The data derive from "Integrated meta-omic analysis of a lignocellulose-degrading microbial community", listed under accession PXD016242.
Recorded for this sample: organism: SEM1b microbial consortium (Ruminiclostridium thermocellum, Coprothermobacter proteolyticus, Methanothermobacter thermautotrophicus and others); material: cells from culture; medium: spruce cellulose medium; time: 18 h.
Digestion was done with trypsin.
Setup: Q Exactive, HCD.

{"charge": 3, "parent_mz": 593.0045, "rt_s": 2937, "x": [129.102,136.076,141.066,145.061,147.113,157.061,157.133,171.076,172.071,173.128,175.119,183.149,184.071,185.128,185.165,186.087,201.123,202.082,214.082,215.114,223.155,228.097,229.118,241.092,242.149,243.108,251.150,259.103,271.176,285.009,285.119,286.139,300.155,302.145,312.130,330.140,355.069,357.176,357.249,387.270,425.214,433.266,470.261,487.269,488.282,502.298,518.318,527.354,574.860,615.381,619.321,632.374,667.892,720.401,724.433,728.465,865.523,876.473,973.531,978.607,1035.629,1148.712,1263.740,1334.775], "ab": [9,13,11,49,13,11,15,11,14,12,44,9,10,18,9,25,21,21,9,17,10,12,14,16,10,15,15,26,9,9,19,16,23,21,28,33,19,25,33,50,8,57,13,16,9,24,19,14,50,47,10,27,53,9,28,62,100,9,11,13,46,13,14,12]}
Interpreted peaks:
ion	m/z
b2	145.061
int. AL-28	157.133
int. GGG	172.071
y1	175.119
b3-18	184.071
int. AL	185.128
int. GGA	186.087
int. DL-28	201.123
b3	202.082
int. IH-28	223.155
int. DL	229.118
b4-18	241.092
int. GAL	242.149
int. GGGA	243.108
int. IH	251.150
b4	259.103
int. DLG	286.139
int. LAD	300.155
a5	302.145
b5-18	312.130
b5	330.140
int. ADLG	357.176
y3	387.270
b6-18	425.214
y7^2	433.266
y4	502.298
y9^2	518.318
y10^2	574.860
y5	615.381
y11^2	632.374
y12^2	667.892
y13^2	724.433
y6	728.465
y7	865.523
y8	978.607
y9	1035.629
y10	1148.712
y11	1263.740
y12	1334.775
Best candidate: SGGGALADLGIHLIDLVR
Probability: 0.99
Intensity explained: 78%; Bond coverage: 15 of 17; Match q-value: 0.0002; Protein match: Oxidoreductase family, NAD-binding Rossmann fold protein (COPRO5265_1505, B5Y683); Residues: 181-198; Stretches of unproven order: S1-G2, L16-V17